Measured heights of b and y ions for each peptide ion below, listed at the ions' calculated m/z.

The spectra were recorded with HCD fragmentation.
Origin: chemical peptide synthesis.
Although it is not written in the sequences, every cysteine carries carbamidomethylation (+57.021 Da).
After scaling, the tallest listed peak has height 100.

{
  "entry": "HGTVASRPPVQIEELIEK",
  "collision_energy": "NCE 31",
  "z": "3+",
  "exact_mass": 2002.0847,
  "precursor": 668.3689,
  "MZ": [147.113, 195.088, 276.155, 296.135, 355.191, 389.239, 395.204, 403.717, 502.324, 553.273, 565.807, 622.349, 631.366, 686.870, 709.374, 751.392, 760.409, 769.433, 804.951, 806.427, 807.934, 854.486, 864.476, 905.009, 928.997, 933.520, 1002.548, 1294.725, 1614.860],
  "h": [82, 94, 69, 25, 13, 5, 29, 3, 13, 5, 17, 12, 3, 30, 4, 100, 2, 5, 19, 4, 49, 5, 3, 33, 19, 58, 1, 10, 1],
  "label": ["y1", "b2", "y2", "b3", "b7(2+)", "y3", "b4", "b8(2+)", "y4", "b6", "b11(2+)", "b12(2+)", "y5", "b13(2+)", "b7", "b14(2+)", "y6", "y13(2+)", "y14(2+)", "b8", "b15(2+)", "y15(2+)", "b16(2+)", "y16(2+)", "b17(2+)", "y17(2+)", "b10", "y11", "b15"]
}

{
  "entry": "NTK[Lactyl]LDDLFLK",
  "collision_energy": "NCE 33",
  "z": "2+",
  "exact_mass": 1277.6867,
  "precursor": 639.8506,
  "MZ": [147.113, 216.098, 260.197, 407.265, 416.214, 520.349, 532.305, 582.829, 635.376, 750.403, 863.487, 1063.603, 1164.651],
  "h": [40, 22, 39, 31, 30, 25, 9, 4, 20, 64, 100, 55, 3],
  "label": ["y1", "b2", "y2", "y3", "b3", "y4", "y8(2+)", "y9(2+)", "y5", "y6", "y7", "y8", "y9"]
}

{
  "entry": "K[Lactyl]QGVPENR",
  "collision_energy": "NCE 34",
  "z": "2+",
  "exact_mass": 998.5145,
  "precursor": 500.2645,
  "MZ": [175.119, 289.162, 329.182, 386.203, 515.257, 614.326, 671.347, 799.406],
  "h": [33, 21, 24, 25, 81, 21, 100, 19],
  "label": ["y1", "y2", "b2", "b3", "y4", "y5", "y6", "y7"]
}

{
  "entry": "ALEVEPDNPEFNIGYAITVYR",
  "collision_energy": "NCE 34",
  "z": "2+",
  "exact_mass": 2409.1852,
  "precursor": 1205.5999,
  "MZ": [175.119, 185.128, 314.171, 338.182, 413.239, 437.251, 538.298, 542.282, 651.382, 722.420, 885.483, 942.504, 1055.588, 1169.631, 1316.700, 1445.742, 1542.795, 1656.838, 1868.918],
  "h": [48, 100, 88, 22, 20, 14, 39, 15, 19, 23, 15, 88, 31, 29, 31, 16, 46, 16, 27],
  "label": ["y1", "b2", "b3", "y2", "b4", "y3", "y4", "b5", "y5", "y6", "y7", "y8", "y9", "y10", "y11", "y12", "y13", "y14", "y16"]
}

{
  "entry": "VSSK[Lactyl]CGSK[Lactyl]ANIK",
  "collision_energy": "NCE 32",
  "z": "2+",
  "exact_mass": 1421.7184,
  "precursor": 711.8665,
  "MZ": [147.113, 187.108, 260.197, 274.140, 374.240, 445.277, 474.256, 638.814, 645.393, 732.425, 789.446],
  "h": [52, 26, 12, 5, 20, 19, 1, 7, 11, 13, 100],
  "label": ["y1", "b2", "y2", "b3", "y3", "y4", "b4", "b11(2+)", "y5", "y6", "y7"]
}

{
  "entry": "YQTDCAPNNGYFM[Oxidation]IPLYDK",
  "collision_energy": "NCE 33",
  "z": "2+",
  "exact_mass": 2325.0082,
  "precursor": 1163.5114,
  "MZ": [147.113, 262.140, 292.129, 393.177, 425.203, 538.287, 635.340, 748.424, 895.459, 1042.528, 1587.751],
  "h": [13, 18, 30, 8, 32, 4, 100, 9, 5, 6, 8],
  "label": ["y1", "y2", "b2", "b3", "y3", "y4", "y5", "y6", "y7", "y8", "y13"]
}

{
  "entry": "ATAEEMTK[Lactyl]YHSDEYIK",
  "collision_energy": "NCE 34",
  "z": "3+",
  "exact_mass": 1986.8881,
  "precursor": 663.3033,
  "MZ": [147.113, 173.092, 244.129, 260.197, 423.260, 446.214, 552.303, 627.804, 667.330, 678.328, 743.848, 754.362, 808.369, 872.890, 891.421, 908.409, 1054.484, 1254.600, 1355.648, 1486.688],
  "h": [61, 100, 8, 24, 12, 7, 12, 17, 7, 36, 35, 28, 37, 16, 53, 18, 68, 21, 29, 7],
  "label": ["y1", "b2", "b3", "y2", "y3", "y7(2+)", "y4", "y9(2+)", "y5", "y10(2+)", "y11(2+)", "y6", "y12(2+)", "y13(2+)", "y7", "y14(2+)", "y8", "y9", "y10", "y11"]
}